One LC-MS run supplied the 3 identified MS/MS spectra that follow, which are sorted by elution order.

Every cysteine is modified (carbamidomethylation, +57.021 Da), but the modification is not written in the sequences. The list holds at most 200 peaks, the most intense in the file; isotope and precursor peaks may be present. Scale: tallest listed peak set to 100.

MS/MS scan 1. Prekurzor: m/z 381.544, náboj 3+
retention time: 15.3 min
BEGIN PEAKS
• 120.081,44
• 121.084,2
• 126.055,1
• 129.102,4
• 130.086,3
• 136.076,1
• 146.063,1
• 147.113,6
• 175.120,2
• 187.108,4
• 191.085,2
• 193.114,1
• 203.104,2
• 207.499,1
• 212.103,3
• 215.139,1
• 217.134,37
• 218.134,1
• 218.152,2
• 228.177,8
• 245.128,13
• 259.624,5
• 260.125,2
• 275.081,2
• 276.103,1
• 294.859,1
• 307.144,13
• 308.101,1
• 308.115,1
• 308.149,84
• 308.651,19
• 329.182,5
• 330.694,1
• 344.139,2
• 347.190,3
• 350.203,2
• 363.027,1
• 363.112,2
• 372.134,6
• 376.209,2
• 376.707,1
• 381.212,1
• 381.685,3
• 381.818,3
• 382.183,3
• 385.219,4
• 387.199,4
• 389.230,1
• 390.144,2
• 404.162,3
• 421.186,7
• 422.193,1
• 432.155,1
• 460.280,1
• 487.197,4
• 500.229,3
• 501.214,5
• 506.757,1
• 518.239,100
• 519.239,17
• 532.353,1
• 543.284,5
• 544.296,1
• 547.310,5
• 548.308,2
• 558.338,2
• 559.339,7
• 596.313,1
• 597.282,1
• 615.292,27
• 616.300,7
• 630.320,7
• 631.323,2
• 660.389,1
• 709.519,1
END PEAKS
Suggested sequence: IRDPNSLEAK
Confidence: 90%
Matched intensity: 7% | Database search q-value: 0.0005 | Order taken from the database: I1-D3, P4-N5
Fragment annotation: 147.11 y_1, 218.15 y_2, 347.19 y_3, 460.28 y_4, 547.31 y_5, 385.22 b_3, 193.11 b_3++, 596.31 b_5, 129.10 y_1-H2O, 130.09 y_1-NH3, 329.18 y_3-H2O, 506.76 y_9-NH3++, 548.31 y_5 isotope

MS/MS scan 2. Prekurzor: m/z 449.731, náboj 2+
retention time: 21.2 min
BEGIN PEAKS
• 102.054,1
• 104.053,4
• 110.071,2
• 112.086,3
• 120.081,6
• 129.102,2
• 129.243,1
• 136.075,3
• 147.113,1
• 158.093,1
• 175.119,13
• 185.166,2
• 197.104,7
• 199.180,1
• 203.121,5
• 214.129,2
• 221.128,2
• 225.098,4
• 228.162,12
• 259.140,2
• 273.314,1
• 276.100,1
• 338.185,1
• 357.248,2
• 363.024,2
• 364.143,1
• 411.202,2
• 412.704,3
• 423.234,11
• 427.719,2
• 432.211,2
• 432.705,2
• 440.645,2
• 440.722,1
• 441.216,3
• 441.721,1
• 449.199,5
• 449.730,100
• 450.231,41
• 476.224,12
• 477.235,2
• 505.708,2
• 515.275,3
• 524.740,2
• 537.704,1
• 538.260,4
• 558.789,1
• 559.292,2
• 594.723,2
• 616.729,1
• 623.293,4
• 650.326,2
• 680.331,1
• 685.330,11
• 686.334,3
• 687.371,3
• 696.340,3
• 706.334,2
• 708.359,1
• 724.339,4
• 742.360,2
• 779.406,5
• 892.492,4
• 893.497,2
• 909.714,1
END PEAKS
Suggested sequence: GRFDFTR
Confidence: 99%
Matched intensity: 70% | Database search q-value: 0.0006 | Order taken from the database: G1-R2
Fragment annotation: 175.12 y_1, 423.23 y_3, 538.26 y_4, 685.33 y_5, 214.13 b_2, 476.22 b_4, 623.29 b_5, 724.34 b_6, 158.09 y_1-NH3, 259.14 y_2-NH3, 412.70 y_6-NH3++, 197.10 b_2-NH3, 706.33 b_6-H2O, 696.34 a_6, 440.72 parent-H2O++, 441.22 parent-NH3++, 449.73 parent++, 112.09 imm. R-NH3, 120.08 imm. F, 441.72 parent-NH3++ isotope, 450.23 parent++ isotope, 686.33 y_5 isotope

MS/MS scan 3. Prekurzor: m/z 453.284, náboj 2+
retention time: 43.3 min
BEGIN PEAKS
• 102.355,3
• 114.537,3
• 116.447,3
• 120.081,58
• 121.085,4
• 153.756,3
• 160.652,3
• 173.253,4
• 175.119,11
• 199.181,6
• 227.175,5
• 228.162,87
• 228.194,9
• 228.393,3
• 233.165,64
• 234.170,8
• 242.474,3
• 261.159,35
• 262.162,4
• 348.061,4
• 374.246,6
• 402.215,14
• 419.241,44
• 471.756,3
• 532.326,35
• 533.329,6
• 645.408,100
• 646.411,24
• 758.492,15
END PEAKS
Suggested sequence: FLLLPFR
Confidence: 98%
Matched intensity: 77% | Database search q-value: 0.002 | Order taken from the database: P5-F6
Fragment annotation: 175.12 y_1, 419.24 y_3, 532.33 y_4, 645.41 y_5, 758.49 y_6, 261.16 b_2, 374.25 b_3, 402.22 y_3-NH3, 233.17 a_2, 199.18 LL-CO internal, 227.18 LL internal, 120.08 imm. F, 121.09 imm. F isotope, 234.17 a_2 isotope, 262.16 b_2 isotope, 533.33 y_4 isotope, 646.41 y_5 isotope

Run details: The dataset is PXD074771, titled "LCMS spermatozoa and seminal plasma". Sample organism: Equus caballus. Experimental condition: material: spermatozoa (semen pellet). Protease for the digest: trypsin. The measurements used Q Exactive HF as the mass spectrometer and HCD for fragmentation.